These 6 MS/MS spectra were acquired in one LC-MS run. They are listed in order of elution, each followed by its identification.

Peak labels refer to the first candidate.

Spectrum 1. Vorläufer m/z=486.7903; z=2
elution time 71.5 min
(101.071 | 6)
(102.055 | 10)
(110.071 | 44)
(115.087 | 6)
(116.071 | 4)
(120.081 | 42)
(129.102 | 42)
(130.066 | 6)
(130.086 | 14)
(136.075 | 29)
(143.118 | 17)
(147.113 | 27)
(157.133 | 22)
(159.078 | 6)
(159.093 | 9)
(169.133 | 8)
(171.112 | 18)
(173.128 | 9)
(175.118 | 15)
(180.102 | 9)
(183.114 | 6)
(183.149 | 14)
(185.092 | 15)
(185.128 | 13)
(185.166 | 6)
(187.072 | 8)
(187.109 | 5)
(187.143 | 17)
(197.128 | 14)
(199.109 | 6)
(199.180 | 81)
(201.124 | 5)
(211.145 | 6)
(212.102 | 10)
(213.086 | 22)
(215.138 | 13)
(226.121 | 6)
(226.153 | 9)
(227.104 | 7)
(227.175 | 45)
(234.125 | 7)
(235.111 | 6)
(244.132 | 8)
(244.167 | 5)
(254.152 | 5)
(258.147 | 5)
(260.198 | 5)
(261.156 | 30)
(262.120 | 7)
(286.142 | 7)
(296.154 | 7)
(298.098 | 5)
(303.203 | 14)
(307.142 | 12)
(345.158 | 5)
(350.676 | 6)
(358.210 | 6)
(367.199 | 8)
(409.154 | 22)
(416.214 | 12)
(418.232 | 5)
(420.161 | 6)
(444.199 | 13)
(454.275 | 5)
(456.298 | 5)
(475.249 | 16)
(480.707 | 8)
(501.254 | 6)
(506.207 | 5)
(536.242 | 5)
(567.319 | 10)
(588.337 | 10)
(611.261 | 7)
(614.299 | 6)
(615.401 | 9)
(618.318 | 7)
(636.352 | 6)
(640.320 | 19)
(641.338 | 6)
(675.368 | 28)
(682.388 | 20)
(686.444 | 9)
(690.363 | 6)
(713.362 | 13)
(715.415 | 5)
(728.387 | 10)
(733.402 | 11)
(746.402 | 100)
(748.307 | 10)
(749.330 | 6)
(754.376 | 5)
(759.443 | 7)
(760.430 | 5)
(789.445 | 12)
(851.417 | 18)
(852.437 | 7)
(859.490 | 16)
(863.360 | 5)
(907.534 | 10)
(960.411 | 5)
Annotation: 746.402 y8, 199.180 a2, 227.175 b2, 129.102 y1-H2O, 675.368 y7, 147.113 y1, 859.490 y9, 475.249 y5, 303.203 y3, 130.086 y1-NH3, 588.337 y6, 728.387 y8-H2O, 286.142 internal LGD, 418.232 y4, 258.147 internal SLG
ID: LLASLGDGVK
P(correct): 0.99
Probable co-eluting peptide: NFM(ox)PLPDFGGHHPDPNPVHC(cam)K [z=5] - 262.120 b2, 307.142 y2, 409.154 b3, 444.199 y3, 506.207 b4, 640.320 y5, 851.417 y7

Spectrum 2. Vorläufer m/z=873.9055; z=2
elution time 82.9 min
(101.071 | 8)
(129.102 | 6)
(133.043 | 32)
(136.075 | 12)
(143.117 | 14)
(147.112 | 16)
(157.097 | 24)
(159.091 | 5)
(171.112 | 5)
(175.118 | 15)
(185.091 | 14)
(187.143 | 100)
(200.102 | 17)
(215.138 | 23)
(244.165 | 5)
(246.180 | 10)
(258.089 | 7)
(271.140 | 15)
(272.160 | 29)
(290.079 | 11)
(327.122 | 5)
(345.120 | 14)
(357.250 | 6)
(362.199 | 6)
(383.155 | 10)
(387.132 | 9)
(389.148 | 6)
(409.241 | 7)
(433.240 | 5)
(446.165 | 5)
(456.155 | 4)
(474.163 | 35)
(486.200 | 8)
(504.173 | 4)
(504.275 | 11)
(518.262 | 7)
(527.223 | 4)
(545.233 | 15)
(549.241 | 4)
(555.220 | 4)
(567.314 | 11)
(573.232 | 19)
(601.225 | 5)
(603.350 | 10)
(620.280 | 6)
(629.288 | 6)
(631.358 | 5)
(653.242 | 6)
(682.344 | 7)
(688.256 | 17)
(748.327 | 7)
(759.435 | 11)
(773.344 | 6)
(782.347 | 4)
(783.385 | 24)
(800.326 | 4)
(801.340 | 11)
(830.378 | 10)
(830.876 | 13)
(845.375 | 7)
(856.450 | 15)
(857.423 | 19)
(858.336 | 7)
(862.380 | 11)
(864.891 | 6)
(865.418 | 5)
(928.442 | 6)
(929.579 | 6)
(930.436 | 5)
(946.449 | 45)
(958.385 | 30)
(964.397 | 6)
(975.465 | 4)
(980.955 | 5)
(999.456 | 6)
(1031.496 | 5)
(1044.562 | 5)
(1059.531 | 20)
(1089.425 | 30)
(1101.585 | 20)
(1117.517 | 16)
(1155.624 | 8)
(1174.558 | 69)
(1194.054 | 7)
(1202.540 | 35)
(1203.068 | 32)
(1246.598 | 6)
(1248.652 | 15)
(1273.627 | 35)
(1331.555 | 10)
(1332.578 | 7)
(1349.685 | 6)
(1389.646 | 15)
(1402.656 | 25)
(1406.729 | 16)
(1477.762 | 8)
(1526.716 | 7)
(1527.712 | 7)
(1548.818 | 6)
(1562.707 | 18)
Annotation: 1174.558 y10, 946.449 y8, 1273.627 y11, 474.163 b4, 133.043 C(cam) immonium, 1402.656 y12, 157.097 a2, 783.385 y7, 1059.531 y9, 573.232 b5, 1562.707 y13, 688.256 b6, 147.112 y1, 545.233 a5, 185.091 b2, 345.120 b3, 830.876 y14^2 13C, 136.075 Y immonium, 567.314 y5, 801.340 b7, 830.378 y14^2, 246.180 y2, 387.132 internal PC(cam)E, 486.200 internal PC(cam)EV, 409.241 y3, 682.344 y6, 864.891 precursor-H2O^2, 129.102 y1-H2O, 964.397 b8, 389.148 internal C(cam)EV, 928.442 y8-H2O, 773.344 y13-NH3^2, 446.165 a4, 601.225 internal PC(cam)EVD, 555.220 b5-H2O, 504.173 internal C(cam)EVD, 456.155 b4-H2O
ID: SPC(cam)EVDLYTDSAYVK
P(correct): 0.90
Probable co-eluting peptide: AQAAGTFGDGLGVVAASQK [z=2] - 200.102 b2, 271.140 b3, 362.199 y3, 433.240 y4, 504.275 y5, 759.435 y8, 1044.562 y11, 1101.585 y12, 1248.652 y13, 1406.729 y15, 1477.762 y16

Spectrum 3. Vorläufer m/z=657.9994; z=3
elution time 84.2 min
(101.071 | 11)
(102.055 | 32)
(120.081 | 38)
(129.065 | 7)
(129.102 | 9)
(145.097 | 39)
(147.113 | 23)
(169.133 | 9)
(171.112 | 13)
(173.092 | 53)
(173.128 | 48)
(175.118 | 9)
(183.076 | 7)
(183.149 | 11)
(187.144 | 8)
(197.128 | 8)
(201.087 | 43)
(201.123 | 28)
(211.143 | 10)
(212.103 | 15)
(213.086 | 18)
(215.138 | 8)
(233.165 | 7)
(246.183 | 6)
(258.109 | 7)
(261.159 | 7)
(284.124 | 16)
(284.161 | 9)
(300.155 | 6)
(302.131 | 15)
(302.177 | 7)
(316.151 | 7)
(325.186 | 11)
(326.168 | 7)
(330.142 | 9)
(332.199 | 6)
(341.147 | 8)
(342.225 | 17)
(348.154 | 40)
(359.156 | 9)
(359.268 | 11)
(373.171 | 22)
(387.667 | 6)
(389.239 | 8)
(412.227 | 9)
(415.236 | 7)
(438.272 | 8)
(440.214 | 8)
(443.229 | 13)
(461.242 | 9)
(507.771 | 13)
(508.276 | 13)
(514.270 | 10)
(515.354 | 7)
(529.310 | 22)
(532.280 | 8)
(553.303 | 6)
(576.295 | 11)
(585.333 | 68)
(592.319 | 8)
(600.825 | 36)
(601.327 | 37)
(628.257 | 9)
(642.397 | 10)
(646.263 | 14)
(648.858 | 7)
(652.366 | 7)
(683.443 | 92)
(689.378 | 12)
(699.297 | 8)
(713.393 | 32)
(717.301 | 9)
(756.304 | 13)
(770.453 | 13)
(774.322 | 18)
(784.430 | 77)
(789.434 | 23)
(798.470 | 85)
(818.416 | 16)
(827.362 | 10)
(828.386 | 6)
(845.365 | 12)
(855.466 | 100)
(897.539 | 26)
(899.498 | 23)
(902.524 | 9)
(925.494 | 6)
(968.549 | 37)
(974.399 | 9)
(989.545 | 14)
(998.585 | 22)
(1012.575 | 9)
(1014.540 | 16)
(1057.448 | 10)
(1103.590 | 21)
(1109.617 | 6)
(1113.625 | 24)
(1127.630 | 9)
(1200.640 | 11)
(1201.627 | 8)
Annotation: 683.443 y7, 798.470 y8, 173.092 b2, 145.097 a2, 102.055 E immonium, 897.539 y9, 147.113 y1, 998.585 y10, 373.171 b4, 774.322 b9, 342.225 y7^2, 284.124 b3-H2O, 302.131 b3, 646.263 b7, 845.365 b10, 359.268 y3, 1057.448 b12-H2O, 129.102 y1-H2O, 1127.630 y11, 974.399 b11, 628.257 b7-H2O, 717.301 b8, 359.156 internal GAET, 341.147 internal DPAG, 438.272 internal PAGVI, 699.297 b8-H2O, 258.109 internal GAE, 515.354 y5, 316.151 internal TVD, 246.183 y2, 1109.617 y11-H2O
ID: TAEADSAAGAETVDPAGVIVK
P(correct): 0.99
Probable co-eluting peptide: IPNSITEAVLEK [z=2] - 211.143 b2, 325.186 b3, 389.239 y3, 789.434 y7, 902.524 y8, 925.494 b9, 989.545 y9, 1103.590 y10, 1200.640 y11

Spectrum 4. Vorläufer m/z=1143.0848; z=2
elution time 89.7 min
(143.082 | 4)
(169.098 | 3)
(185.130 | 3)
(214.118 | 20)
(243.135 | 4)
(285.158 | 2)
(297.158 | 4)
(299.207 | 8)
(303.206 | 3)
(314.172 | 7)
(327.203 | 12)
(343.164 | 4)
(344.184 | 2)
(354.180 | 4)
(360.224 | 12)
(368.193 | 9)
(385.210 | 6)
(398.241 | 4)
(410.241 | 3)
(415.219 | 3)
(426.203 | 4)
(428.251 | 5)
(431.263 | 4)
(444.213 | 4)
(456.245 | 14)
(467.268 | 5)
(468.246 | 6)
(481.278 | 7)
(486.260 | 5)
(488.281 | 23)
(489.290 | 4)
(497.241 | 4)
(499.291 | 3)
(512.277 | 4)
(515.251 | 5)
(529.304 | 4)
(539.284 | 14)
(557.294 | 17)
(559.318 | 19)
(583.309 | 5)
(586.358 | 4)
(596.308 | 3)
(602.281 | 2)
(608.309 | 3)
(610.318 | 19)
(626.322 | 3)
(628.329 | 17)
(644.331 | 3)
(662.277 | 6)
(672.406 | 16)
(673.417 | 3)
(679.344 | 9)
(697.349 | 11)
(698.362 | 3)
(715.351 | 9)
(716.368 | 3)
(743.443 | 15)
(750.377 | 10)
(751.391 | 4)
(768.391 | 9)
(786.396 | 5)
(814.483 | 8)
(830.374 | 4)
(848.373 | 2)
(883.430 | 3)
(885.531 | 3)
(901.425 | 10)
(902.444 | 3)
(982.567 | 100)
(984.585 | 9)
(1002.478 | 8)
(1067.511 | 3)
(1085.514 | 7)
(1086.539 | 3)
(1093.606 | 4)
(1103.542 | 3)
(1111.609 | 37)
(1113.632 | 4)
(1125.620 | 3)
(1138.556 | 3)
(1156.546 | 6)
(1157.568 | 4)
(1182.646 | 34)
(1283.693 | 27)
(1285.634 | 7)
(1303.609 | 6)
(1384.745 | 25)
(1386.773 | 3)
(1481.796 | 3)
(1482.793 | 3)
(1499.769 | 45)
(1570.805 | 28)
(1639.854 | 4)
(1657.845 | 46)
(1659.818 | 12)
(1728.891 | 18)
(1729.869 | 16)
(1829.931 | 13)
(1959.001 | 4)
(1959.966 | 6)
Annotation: 982.567 y12, 1657.845 y19, 1499.769 y17, 1111.609 y13, 1182.646 y14, 1570.805 y18, 1283.693 y15, 1384.745 y16, 488.281 y6, 214.118 b3, 559.318 y7, 610.318 b7-H2O, 1728.891 y20, 557.294 b6, 628.329 b7, 672.406 y8, 743.443 y9, 539.284 b6-H2O, 456.245 b5, 1829.931 y21, 327.203 b4, 360.224 y4, 697.349 b8-H2O, 750.377 y17^2, 901.425 b10, 768.391 b9-H2O, 715.351 b8, 814.483 y10, 1002.478 b11, 299.207 a4, 314.172 internal ALE, 1085.514 b12-H2O, 1303.609 b14, 385.210 internal AALE, 1156.546 b13-H2O, 428.251 a5, 583.309 y14-NH3^2, 786.396 b9, 143.082 b2, 1639.854 y19-H2O, 1959.001 y22, 431.263 y5, 243.135 internal LE, 1093.606 y13-H2O, 185.130 internal AL, 303.206 y3, 169.098 internal PA, 883.430 b10-H2O, 885.531 y11, 1103.542 b12, 415.219 internal ALET, 285.158 internal AGGV, 344.184 internal LET
ID: AAALETASADTTAEPAAALAGAGGVK
P(correct): 0.99

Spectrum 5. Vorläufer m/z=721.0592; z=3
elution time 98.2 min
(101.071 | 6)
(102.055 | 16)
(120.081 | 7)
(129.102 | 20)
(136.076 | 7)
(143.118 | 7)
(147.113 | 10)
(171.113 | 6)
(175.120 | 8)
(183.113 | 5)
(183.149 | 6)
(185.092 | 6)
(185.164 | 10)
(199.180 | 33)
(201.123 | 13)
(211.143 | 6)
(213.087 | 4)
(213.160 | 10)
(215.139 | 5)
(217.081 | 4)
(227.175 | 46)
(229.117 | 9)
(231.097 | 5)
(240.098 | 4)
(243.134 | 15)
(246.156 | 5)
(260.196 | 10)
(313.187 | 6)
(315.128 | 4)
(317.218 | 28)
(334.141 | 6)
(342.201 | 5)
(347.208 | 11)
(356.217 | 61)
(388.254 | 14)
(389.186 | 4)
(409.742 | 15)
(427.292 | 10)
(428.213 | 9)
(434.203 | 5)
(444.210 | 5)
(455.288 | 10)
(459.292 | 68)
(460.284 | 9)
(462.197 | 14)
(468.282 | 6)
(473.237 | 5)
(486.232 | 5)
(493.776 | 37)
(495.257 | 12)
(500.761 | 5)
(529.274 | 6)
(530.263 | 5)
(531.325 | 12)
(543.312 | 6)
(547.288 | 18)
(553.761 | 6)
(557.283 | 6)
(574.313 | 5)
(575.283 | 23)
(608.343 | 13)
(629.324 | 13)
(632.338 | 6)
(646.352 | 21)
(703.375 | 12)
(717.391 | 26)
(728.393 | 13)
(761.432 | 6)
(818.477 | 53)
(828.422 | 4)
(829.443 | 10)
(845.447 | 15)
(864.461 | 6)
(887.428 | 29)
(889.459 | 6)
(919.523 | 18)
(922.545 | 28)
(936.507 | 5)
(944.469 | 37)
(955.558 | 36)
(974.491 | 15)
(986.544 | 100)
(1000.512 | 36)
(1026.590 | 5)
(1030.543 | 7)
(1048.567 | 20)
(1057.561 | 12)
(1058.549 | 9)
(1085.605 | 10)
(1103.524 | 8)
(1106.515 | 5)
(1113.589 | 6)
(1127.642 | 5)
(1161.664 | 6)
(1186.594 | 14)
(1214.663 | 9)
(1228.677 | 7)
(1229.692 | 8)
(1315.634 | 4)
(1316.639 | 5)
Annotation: 818.477 y7, 1000.512 b10, 887.428 b9, 129.102 y1-H2O, 1048.567 y9, 919.523 y8, 102.055 E immonium, 409.742 y7^2, 608.343 y5, 495.257 y4, 1085.605 a11, 147.113 y1, 120.081 F immonium, 143.118 a2, 171.113 b2, 1113.589 b11, 500.761 b10^2, 389.186 b4
ID: GLM(ox)AKPSGEIIETPIISNFK
P(correct): 0.99
Probable co-eluting peptide: RLETEVTDLEEQADALTAR [z=3] - 175.120 y1, 246.156 y2, 460.284 y4, 531.325 y5, 629.324 b5, 646.352 y6, 717.391 y7, 728.393 b6, 829.443 b7, 845.447 y8, 944.469 b8, 974.491 y9, 1186.594 b10, 1315.634 b11

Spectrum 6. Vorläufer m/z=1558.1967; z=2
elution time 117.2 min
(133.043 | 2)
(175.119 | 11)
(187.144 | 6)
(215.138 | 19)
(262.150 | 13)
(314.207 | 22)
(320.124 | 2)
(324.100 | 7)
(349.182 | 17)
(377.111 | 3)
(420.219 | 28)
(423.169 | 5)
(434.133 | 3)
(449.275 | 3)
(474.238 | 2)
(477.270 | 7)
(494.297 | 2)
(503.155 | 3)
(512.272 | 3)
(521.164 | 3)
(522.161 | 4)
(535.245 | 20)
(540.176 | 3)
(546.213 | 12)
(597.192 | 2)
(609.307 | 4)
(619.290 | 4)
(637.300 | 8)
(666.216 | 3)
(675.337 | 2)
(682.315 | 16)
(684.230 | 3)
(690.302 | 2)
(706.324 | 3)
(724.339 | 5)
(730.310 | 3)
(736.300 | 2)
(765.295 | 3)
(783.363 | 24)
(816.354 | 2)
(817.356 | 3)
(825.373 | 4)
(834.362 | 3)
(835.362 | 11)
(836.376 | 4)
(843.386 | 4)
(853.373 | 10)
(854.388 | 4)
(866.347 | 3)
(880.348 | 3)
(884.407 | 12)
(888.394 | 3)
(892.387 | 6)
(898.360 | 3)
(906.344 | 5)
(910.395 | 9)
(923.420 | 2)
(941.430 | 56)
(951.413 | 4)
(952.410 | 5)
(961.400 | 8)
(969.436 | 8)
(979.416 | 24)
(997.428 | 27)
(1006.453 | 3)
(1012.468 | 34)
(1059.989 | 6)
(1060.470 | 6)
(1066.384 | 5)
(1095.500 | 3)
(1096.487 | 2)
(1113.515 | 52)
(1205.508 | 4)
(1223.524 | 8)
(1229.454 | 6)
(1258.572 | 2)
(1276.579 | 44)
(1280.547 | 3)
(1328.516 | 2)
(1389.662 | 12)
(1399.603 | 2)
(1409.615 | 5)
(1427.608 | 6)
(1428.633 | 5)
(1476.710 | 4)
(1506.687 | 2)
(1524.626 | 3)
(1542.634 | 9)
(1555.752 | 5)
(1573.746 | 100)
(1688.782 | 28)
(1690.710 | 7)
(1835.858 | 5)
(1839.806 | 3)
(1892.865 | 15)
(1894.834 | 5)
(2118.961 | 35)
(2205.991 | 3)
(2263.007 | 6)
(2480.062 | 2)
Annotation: 1573.746 y15, 941.430 y9, 1113.515 y11, 1276.579 y12, 2118.961 y20, 1012.468 y10, 1688.782 y16, 420.219 y4, 997.428 b9, 979.416 b9-H2O, 783.363 y7, 314.207 b3, 535.245 y5, 215.138 b2, 349.182 y3, 682.315 y6, 1892.865 y18, 262.150 y2, 884.407 y8, 1389.662 y13, 835.362 b7-H2O, 175.119 y1, 853.373 b7, 910.395 b8, 1542.634 b14, 1223.524 b11, 637.300 b5, 969.436 a9, 477.270 b4, 324.100 internal YC(cam), 892.387 b8-H2O, 187.144 a2, 1059.989 y20^2, 1427.608 b13, 2263.007 y22, 724.339 b6, 423.169 internal VYC(cam), 1205.508 b11-H2O, 609.307 a5, 836.376 y16-NH3^2, 619.290 b5-H2O, 540.176 internal YC(cam)SE, 1280.547 b12, 1524.626 b14-H2O, 2205.991 y21, 706.324 b6-H2O, 449.275 a4, 1839.806 b17, 377.111 internal C(cam)SE, 434.133 internal C(cam)SEG, 1095.500 y11-H2O, 1258.572 y12-H2O, 1096.487 y11-NH3, 923.420 y9-H2O, 133.043 C(cam) immonium, 320.124 internal GFD
ID: TLVYC(cam)SEGSPEGFDPSLYTAGTTFDASSR
P(correct): 0.99

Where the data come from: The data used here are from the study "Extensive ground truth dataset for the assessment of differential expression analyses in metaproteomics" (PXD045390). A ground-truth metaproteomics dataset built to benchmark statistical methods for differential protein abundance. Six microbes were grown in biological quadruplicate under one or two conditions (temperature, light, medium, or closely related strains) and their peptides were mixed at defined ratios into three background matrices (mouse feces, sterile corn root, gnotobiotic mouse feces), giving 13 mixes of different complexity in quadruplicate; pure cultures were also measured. For digestion, trypsin was used. The mass spectrometer used was Orbitrap Exploris 480, with HCD as the fragmentation method.